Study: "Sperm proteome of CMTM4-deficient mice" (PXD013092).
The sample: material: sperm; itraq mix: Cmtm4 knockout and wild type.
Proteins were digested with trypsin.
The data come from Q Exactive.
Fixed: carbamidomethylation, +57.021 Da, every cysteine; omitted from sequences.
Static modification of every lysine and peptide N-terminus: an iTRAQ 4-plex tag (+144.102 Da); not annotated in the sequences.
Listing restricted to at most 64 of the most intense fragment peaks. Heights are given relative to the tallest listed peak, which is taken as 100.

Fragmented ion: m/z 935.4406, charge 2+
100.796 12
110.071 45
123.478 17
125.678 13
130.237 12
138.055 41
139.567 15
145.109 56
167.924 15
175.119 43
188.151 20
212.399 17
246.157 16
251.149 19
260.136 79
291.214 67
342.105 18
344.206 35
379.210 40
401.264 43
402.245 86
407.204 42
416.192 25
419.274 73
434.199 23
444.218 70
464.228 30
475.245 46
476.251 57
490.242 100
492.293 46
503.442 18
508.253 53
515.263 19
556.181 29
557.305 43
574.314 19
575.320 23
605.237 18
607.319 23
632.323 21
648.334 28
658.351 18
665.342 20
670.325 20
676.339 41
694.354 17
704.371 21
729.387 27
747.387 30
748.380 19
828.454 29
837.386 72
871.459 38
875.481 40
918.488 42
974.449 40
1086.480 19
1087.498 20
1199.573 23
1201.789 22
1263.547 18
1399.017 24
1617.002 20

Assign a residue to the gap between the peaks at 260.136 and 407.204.
The match is phenylalanine (F): gap 147.068, residue mass 147.068.

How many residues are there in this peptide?
It has 14 residues.

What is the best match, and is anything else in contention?
1) DFTVSAMHGDMDQK (very high)

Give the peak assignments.
291.21: y1+
419.27: y2+
665.34: y4+
837.39: y6+
974.45: y7+
1263.55: y10+
260.14: b1+
407.20: b2+
508.25: b3+
607.32: b4+
694.35: b5+
401.26: y2-H2O+
402.25: y2-NH3+
490.24: b3-H2O+
676.34: b5-H2O+
747.39: b6-H2O+
379.21: a2+
110.07: H immonium
145.11: intact tag

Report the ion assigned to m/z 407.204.
That's b2+ at m/z 407.204, in other words the first 2 residues (DF), charge 1+.